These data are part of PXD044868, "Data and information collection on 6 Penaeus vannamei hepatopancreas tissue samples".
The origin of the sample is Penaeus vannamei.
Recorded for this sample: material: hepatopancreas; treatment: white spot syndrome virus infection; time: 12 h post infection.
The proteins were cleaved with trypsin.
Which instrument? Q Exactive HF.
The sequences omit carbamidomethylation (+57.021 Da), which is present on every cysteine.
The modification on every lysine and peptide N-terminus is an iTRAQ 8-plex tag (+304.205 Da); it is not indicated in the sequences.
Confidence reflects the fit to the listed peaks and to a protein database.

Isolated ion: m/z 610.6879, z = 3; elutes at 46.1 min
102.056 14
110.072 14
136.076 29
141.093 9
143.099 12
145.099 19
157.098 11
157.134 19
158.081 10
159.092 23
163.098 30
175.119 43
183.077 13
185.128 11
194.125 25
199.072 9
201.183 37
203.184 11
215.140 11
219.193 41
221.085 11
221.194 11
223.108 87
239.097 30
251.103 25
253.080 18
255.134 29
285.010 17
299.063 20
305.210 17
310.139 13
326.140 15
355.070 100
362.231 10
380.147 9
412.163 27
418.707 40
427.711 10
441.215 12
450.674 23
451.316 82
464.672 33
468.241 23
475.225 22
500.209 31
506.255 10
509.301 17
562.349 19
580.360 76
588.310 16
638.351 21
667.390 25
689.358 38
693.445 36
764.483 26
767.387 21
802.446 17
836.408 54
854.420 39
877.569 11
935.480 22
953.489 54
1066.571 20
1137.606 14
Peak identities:
451.316	y1
580.360	y2
836.408	b5-H2O
953.489	b6
854.420	b5
693.445	y3
764.483	y4
935.480	b6-H2O
767.387	b4
638.351	b3
1066.571	b7
562.349	y2-H2O
305.210	whole tag
509.301	b2
1137.606	b8
102.056	imm E
877.569	y5
362.231	b1
Likeliest peptide: GFEESVLAIEK
Probability: 99%
Mods: only the fixed ones
Theoretical neutral mass: 1829.0396 Da
Intensity explained: 34%
Cleavages seen: 10 of 10
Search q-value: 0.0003
Observed mass: 1829.042 Da
Order not fixed by the main ion series: none